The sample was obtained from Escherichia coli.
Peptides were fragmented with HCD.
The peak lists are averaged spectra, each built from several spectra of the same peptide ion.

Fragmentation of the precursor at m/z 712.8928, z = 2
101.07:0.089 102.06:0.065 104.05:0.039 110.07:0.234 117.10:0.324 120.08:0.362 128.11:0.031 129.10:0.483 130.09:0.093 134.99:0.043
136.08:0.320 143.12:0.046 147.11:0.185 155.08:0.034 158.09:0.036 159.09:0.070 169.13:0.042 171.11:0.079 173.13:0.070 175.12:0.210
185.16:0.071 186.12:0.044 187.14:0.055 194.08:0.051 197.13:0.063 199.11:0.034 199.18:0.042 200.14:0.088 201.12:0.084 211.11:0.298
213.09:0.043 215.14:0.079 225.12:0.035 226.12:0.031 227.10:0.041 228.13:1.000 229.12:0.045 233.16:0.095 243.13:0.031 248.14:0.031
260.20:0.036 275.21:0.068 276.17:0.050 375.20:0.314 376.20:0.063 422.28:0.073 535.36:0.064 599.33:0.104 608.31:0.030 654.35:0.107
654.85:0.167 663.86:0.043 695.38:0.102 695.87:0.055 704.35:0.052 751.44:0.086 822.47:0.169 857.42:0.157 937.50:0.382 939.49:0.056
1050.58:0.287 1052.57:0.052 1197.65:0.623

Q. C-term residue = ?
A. Residue: lysine (K).

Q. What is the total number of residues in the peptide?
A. 12 residues long.

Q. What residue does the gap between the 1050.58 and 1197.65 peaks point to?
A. For a gap of 147.07, the match is phenylalanine (F), with residue mass 147.07.

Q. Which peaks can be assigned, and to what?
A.
Q immonium	101.07
E immonium	102.06
F immonium	120.08
y1-H2O	129.10
y1-NH3	130.09
y1	147.11
a2	200.14
internal ID-CO	201.12
b2-NH3	211.11
internal EL-CO	215.14
internal EL-H2O	225.12
b2	228.13
internal ID	229.12
internal EL	243.13
y2	275.21
internal FK	276.17
b3	375.20
b3 iso1	376.20
y3	422.28
y4	535.36
y10^2	599.33
y11-H2O^2	654.35
y11-NH3^2	654.85
y6	751.44
y7	822.47
y8	937.50
y9	1050.58
y10	1197.65

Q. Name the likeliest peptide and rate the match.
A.
* VQFIDASELFKK (almost certain, 99%)

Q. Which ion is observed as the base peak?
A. m/z 228.13 is assigned as b2, that is, the first 2 residues (VQ), charge 1+.

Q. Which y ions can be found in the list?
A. y1, y2, y3, y4, y6, y7, y8, y9 and y10.